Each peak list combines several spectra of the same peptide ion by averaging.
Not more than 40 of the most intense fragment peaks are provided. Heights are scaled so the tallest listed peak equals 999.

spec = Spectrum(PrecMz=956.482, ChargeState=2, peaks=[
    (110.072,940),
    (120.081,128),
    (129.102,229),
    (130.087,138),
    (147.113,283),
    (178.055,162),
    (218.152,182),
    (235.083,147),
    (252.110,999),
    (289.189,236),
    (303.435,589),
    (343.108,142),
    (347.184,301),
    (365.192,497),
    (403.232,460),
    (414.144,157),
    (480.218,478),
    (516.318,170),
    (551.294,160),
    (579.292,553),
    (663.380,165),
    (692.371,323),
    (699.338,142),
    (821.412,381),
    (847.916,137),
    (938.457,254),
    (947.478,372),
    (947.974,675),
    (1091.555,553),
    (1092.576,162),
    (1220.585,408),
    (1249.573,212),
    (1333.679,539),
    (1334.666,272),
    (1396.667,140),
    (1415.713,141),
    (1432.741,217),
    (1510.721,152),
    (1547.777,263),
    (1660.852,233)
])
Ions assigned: 110.07 [immonium H], 120.08 [immonium F], 129.10 [y1-H2O], 130.09 [y1-NH3], 147.11 [y1], 218.15 [y2], 235.08 [b2-NH3], 252.11 [b2], 289.19 [y3], 347.18 [b3-H2O], 365.19 [b3], 403.23 [y4], 480.22 [b4], 516.32 [y5], 551.29 [a5], 579.29 [b5], 663.38 [y6], 692.37 [b6], 821.41 [b7], 847.92 [b15^2], 947.48 [p-H2O^2], 947.97 [p-NH3^2], 1091.56 [y10], 1092.58 [y10 isotope], 1220.59 [y11], 1249.57 [b11], 1333.68 [y12], 1334.67 [y12 isotope], 1396.67 [b12], 1415.71 [y13-NH3], 1432.74 [y13], 1547.78 [y14], 1660.85 [y15]
Interpretation: HNIDVLEGNEQFINAAK
Match confidence: 0.99
Mods: none
Intensity explained: 87%
Bonds covered: 12 of 16
Order not shown by the fragments: H1-N2, G8-Q11

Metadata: Origin (species): Escherichia coli. MS2 fragmentation method: HCD.